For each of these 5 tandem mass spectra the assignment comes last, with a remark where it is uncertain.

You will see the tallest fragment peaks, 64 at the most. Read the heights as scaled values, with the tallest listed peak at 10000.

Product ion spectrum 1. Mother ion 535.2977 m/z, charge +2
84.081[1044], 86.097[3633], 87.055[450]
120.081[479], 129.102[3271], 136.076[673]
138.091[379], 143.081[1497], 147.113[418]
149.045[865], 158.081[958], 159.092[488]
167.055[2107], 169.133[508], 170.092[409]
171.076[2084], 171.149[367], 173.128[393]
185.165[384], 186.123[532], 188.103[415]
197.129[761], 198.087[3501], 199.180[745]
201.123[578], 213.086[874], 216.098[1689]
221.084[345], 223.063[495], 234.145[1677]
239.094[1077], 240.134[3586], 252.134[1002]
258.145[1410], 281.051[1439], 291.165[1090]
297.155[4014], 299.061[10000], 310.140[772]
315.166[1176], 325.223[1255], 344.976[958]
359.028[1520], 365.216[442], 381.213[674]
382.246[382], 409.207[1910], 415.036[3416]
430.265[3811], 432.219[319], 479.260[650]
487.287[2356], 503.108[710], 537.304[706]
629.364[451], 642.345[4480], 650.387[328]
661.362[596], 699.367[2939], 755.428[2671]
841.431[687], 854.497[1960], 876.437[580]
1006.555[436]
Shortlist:
#1 [Carbamidomethyl]-GTVLPDPVKS (confidence 60%)
#2 something else (confidence 40%)
Peak identities:
ion	m/z
y(6)	642.35
b(3)-H2O	297.16
y(4)	430.27
imm(L/I)	86.10
b(2)-H2O	198.09
y(7)	755.43
y(8)	854.50
int PDPV	409.21
b(2)	216.10
y(2)	234.15
int PVK	325.22
b(3)	315.17
imm(K-NH3)	84.08
int PDP	310.14
int PDPVK	537.30
a(1)	87.06
a(2)	188.10

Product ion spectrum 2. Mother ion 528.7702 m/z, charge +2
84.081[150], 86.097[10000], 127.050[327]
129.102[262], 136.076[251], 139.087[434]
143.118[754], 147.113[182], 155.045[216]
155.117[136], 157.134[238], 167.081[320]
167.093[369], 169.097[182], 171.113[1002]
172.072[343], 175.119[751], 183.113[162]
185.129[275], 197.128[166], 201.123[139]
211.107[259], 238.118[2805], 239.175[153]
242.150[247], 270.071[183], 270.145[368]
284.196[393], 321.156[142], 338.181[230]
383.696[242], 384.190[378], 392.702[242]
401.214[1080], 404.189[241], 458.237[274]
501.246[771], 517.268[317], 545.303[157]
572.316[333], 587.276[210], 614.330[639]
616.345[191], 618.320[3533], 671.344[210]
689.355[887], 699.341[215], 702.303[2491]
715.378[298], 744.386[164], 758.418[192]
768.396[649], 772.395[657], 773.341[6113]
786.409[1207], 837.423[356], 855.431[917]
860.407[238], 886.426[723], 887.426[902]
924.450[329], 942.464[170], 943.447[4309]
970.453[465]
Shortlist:
#1 IGIADE[Carbamidomethyl]PER (confidence 70%)
#2 something else (confidence 30%)
Peak identities:
ion	m/z
imm(L/I)	86.10
y(6)	773.34
y(8)	943.45
y(5)	702.30
y(3)	401.21
b(2)	171.11
a(2)	143.12
y(1)	175.12
y(7)	886.43
b(3)	284.20
y(3)-NH3	384.19
int IA	185.13
int GIA	242.15
int IA-CO	157.13
y(4)	587.28

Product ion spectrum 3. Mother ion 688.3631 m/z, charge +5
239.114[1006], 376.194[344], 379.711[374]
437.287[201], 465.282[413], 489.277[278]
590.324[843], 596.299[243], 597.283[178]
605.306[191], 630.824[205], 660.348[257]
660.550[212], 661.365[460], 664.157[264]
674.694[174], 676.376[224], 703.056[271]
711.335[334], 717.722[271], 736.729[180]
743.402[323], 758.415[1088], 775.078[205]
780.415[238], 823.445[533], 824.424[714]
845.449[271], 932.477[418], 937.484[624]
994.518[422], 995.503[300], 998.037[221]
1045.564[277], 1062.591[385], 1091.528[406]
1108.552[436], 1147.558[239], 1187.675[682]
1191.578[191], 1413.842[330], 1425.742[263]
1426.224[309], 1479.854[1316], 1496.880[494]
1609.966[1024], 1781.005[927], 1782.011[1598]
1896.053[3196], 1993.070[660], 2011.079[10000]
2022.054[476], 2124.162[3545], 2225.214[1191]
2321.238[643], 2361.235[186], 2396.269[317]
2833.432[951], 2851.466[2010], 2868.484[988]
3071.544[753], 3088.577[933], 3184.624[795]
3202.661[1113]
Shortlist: no reliable match

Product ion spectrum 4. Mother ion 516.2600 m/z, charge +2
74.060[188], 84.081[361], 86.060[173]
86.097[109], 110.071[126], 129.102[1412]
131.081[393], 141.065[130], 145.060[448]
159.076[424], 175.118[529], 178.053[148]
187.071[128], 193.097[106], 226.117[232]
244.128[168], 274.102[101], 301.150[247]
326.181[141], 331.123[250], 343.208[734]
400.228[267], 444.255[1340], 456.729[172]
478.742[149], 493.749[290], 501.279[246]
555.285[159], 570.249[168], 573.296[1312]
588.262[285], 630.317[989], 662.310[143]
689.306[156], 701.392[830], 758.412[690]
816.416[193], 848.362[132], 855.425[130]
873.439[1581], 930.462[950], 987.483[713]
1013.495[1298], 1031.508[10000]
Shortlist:
#1 TGD[Carbamidomethyl]KETPAR (confidence 40%)
#2 [Carbamidomethyl]-TGDKETPAR (confidence 30%)
#3 something else (confidence 30%)
Peak identities, assuming the first:
ion	m/z
parent	1031.51
y(7)	873.44
y(4)	444.26
y(5)	573.30
y(8)	930.46
y(6)	701.39
y(3)	343.21
y(1)	175.12
b(2)	159.08
a(2)	131.08
imm(K-NH3)	84.08
b(5)	588.26
b(3)	331.12
a(1)	74.06
y(8)-H2O++	456.73
b(5)-H2O	570.25
y(5)-H2O	555.29
b(6)	689.31
y(3)-NH3	326.18
y(7)-H2O	855.43
b(2)-H2O	141.07

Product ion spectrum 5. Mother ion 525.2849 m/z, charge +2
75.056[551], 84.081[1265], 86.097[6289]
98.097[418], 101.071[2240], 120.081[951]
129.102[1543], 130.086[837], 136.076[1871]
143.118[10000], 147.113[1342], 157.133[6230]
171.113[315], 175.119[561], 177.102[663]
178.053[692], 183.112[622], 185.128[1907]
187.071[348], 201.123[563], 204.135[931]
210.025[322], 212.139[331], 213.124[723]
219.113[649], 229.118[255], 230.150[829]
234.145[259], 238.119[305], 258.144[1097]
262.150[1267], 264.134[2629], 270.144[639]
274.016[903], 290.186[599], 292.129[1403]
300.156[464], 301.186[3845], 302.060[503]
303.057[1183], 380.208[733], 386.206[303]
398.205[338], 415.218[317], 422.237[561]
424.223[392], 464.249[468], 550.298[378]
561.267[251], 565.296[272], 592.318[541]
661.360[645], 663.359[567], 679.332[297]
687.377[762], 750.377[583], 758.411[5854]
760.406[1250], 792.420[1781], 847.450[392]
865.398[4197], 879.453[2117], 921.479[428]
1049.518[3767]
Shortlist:
#1 [Carbamidomethyl]-ISGAVTYPGK (confidence 90%)
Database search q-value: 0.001
Protein: Polysaccharide export protein (Fjoh_0353, A5FN31)
Peak identities:
ion	m/z
a(1)	143.12
imm(L/I)	86.10
y(3)	301.19
y(9)	879.45
imm(Y)	136.08
y(8)	792.42
y(1)-H2O	129.10
y(1)	147.11
imm(K-NH3)	84.08
b(2)	258.14
y(2)	204.14
y(1)-NH3	130.09
a(2)	230.15
y(4)	464.25
b(1)	171.11
b(4)	386.21
y(5)	565.30

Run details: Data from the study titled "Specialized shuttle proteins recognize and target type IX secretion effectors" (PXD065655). Source organism: Flavobacterium johnsoniae. Proteolysis: trypsin. The instrument in this experiment was Q Exactive Plus. Where isotope peaks gave a fragment's charge, it was converted to its singly charged m/z.